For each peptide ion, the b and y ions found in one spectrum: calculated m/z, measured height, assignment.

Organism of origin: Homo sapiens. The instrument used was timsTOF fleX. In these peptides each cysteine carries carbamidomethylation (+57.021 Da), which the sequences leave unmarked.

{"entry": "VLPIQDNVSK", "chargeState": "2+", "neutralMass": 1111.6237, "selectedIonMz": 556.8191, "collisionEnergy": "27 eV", "peaks": [[234.145, 83.3, "y2+"], [447.256, 47.9, "y4+"], [562.283, 35.4, "y5+"], [690.342, 57.3, "y6+"], [780.425, 56.2, "b7+"], [803.426, 57.3, "y7+"], [900.479, 100.0, "y8+"]]}

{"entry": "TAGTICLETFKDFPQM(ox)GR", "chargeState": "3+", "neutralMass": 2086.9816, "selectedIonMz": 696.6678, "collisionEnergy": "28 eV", "peaks": [[331.161, 44.9, "b4+"], [379.176, 43.1, "y3+"], [444.245, 49.5, "b5+"], [507.234, 51.4, "y4+"], [604.276, 79.8, "b6+"], [604.287, 56.0, "y5+"], [686.322, 69.7, "y11++"], [742.858, 64.2, "b13++"], [742.864, 100.0, "y12++"], [751.356, 66.1, "y6+"], [791.385, 71.6, "b14++"], [822.879, 89.9, "y13++"], [866.383, 48.6, "y7+"], [879.421, 51.4, "y14++"], [929.945, 67.0, "y15++"], [958.456, 89.0, "y16++"], [993.974, 43.1, "y17++"], [994.477, 48.6, "y8+"], [1094.519, 22.9, "b10+"]]}

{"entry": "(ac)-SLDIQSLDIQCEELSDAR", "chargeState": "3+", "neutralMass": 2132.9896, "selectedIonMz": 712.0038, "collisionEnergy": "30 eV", "peaks": [[448.215, 24.7, "y4+"], [471.245, 62.9, "b4+"], [599.304, 45.7, "b5+"], [610.782, 66.7, "y10++"], [690.342, 53.1, "y6+"], [819.384, 24.7, "y7+"], [832.383, 93.8, "y14++"], [1107.474, 100.0, "y9+"], [1220.558, 29.6, "y10+"], [1335.584, 54.3, "y11+"]]}

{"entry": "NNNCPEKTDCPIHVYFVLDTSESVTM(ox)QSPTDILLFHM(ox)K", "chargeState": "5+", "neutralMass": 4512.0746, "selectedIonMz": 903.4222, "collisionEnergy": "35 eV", "peaks": [[431.207, 43.3, "y3+"], [578.276, 22.7, "y4+"], [659.347, 76.3, "y11++"], [722.303, 43.3, "b12++"], [790.833, 84.5, "b13++"], [796.894, 79.4, "y13++"], [847.418, 100.0, "y14++"], [896.952, 66.0, "y15++"], [917.528, 43.3, "y7+"], [940.468, 53.6, "y16++"], [995.433, 53.6, "b16++"], [1004.990, 58.7, "y17++"], [1044.967, 93.8, "b17++"], [1048.506, 99.0, "y18++"], [1156.543, 56.7, "y20++"], [1159.022, 57.7, "b19++"], [1209.546, 46.4, "b20++"], [1230.655, 29.9, "y10+"], [1253.062, 51.6, "b21++"], [1317.584, 80.4, "b22++"], [1317.687, 24.7, "y11+"], [1330.515, 19.6, "b11+"]]}

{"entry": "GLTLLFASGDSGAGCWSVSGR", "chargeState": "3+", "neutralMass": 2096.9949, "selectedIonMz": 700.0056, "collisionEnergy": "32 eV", "peaks": [[232.140, 41.8, "y2+"], [319.172, 25.4, "y3+"], [346.180, 52.2, "y6++"], [385.245, 26.1, "b4+"], [418.241, 35.1, "y4+"], [426.195, 23.9, "y7++"], [498.329, 35.1, "b5+"], [505.273, 88.8, "y5+"], [518.735, 35.1, "y10++"], [645.397, 36.6, "b6+"], [648.275, 46.3, "y13++"], [691.352, 100.0, "y6+"], [691.791, 47.8, "y14++"], [716.434, 35.1, "b7+"], [727.310, 54.5, "y15++"], [800.844, 37.3, "y16++"], [803.466, 20.9, "b8+"], [851.383, 34.3, "y7+"], [908.404, 53.0, "y8+"], [979.441, 29.1, "y9+"], [1036.463, 29.9, "y10+"], [1062.547, 41.8, "b11+"], [1123.495, 41.8, "y11+"], [1190.605, 17.9, "b13+"], [1238.522, 15.7, "y12+"], [1247.627, 8.2, "b14+"], [1453.612, 32.1, "y15+"]]}

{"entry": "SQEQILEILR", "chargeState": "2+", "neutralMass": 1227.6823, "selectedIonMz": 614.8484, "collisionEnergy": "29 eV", "peaks": [[288.203, 41.9, "y2+"], [345.140, 25.7, "b3+"], [401.287, 24.0, "y3+"], [473.199, 49.2, "b4+"], [530.330, 17.3, "y4+"], [586.283, 40.8, "b5+"], [643.414, 85.5, "y5+"], [699.367, 31.3, "b6+"], [756.498, 49.7, "y6+"], [828.410, 23.5, "b7+"], [884.556, 38.5, "y7+"], [1013.599, 100.0, "y8+"]]}

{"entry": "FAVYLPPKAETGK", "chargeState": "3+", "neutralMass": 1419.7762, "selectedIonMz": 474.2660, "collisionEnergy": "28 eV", "peaks": [[414.235, 70.4, "y8++"], [470.777, 79.2, "y9++"], [505.262, 36.0, "y5+"], [601.843, 84.8, "y11++"], [633.357, 36.0, "y6+"], [637.361, 41.6, "y12++"], [730.409, 34.4, "y7+"], [827.462, 100.0, "y8+"], [940.546, 50.4, "y9+"]]}

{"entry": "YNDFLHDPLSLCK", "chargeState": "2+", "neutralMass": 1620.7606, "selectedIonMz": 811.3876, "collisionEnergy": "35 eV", "peaks": [[393.140, 9.4, "b3+"], [507.260, 52.1, "y4+"], [540.209, 57.3, "b4+"], [620.344, 21.9, "y5+"], [653.293, 100.0, "b5+"], [717.396, 51.0, "y6+"], [790.352, 26.0, "b6+"], [832.423, 68.8, "y7+"], [905.379, 65.6, "b7+"], [969.482, 72.9, "y8+"], [1082.566, 53.1, "y9+"], [1115.516, 66.7, "b9+"], [1202.548, 21.9, "b10+"]]}

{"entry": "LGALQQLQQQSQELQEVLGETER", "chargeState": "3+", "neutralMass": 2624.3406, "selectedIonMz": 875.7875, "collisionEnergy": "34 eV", "peaks": [[483.293, 39.7, "b5+"], [530.767, 49.6, "y9++"], [534.252, 20.6, "y4+"], [587.309, 68.8, "y10++"], [591.273, 100.0, "y5+"], [611.351, 24.8, "b6+"], [704.357, 81.5, "y6+"], [724.435, 29.1, "b7+"], [759.376, 43.3, "y13++"], [803.426, 41.8, "y7+"], [823.405, 39.7, "y14++"], [852.494, 32.6, "b8+"], [887.434, 57.5, "y15++"], [932.468, 27.7, "y8+"], [951.464, 56.7, "y16++"], [980.552, 14.9, "b9+"], [1008.006, 34.0, "y17++"], [1060.527, 21.3, "y9+"], [1072.035, 30.5, "y18++"], [1108.611, 28.4, "b10+"], [1136.064, 48.9, "y19++"], [1173.611, 28.4, "y10+"], [1195.643, 39.7, "b11+"], [1302.654, 16.3, "y11+"], [1323.702, 29.1, "b12+"], [1565.828, 63.1, "b14+"]]}

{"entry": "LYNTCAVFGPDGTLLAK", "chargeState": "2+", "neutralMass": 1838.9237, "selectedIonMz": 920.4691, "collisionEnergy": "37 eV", "peaks": [[277.155, 74.2, "b2+"], [391.198, 54.8, "b3+"], [492.245, 49.5, "b4+"], [602.387, 100.0, "y6+"], [723.313, 21.5, "b6+"], [814.467, 54.8, "y8+"], [822.381, 22.6, "b7+"], [871.488, 9.7, "y9+"], [969.450, 24.7, "b8+"], [1018.557, 31.2, "y10+"], [1026.471, 65.6, "b9+"], [1117.625, 41.9, "y11+"], [1238.551, 11.8, "b11+"], [1348.693, 10.8, "y13+"], [1449.741, 30.1, "y14+"]]}

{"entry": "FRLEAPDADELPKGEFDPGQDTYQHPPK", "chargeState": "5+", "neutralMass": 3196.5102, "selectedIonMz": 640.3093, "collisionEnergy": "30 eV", "peaks": [[244.166, 63.3, "y2+"], [341.218, 55.6, "y3+"], [357.700, 80.0, "b6++"], [478.277, 67.8, "y4+"], [508.246, 85.5, "b9++"], [546.303, 88.9, "b4+"], [606.336, 31.1, "y5+"], [617.341, 93.3, "b5+"], [629.309, 47.8, "b11++"], [634.307, 75.5, "y11++"], [765.355, 56.7, "y13++"], [769.399, 56.7, "y6+"], [770.394, 48.9, "b14++"], [829.420, 86.7, "b7+"], [870.447, 55.6, "y7+"], [900.457, 10.0, "b8+"], [908.449, 72.2, "b16++"], [922.434, 70.0, "y16++"], [965.963, 100.0, "b17++"], [985.474, 23.3, "y8+"], [1015.484, 46.7, "b9+"], [1170.554, 35.5, "y10+"], [1185.056, 35.5, "y21++"], [1257.611, 34.4, "b11+"], [1267.607, 57.8, "y11+"]]}